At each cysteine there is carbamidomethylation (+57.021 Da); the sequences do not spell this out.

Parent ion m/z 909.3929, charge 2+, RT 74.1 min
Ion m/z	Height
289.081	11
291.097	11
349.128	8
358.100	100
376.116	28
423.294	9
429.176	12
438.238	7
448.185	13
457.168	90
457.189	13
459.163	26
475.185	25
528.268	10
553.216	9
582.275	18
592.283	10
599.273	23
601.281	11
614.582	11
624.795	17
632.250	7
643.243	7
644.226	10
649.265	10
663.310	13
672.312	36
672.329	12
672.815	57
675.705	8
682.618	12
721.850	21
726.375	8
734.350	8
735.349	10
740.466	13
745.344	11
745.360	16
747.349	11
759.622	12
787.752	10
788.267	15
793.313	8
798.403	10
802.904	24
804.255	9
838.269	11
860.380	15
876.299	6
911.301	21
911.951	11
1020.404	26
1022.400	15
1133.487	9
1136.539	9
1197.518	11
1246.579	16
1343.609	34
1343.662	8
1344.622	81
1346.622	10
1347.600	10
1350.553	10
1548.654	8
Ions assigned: y4 = 438.238, y7 = 745.344, y8 = 860.380, y9 = 1020.404, y10 = 1133.487, y11 = 1246.579, y12 = 1343.609, y12^2 = 672.312, y13^2 = 721.850, b2 = 289.081, b3 = 376.116, b4 = 475.185, b7 = 798.403, y12-H2O^2 = 663.310, b3-H2O = 358.100, b4-H2O = 457.168, VPLI internal = 423.294, y12^2 M+1 = 672.815
Assignment: [Acetyl]-MDSVPLICDYGSGFSK (0.99)
Formula: C79H120N18O27S2
Cleavages seen: 9 of 15
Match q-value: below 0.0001
Observed mass: 1816.771 Da
Stretches of unproven order: M1-D2, Y10-S12, G13-K16

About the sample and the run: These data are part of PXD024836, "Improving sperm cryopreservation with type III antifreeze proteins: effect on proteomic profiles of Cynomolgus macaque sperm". Recorded for this sample: organism: Macaca fascicularis; material: sperm. Digestion enzyme: trypsin. Measured on timsTOF Pro.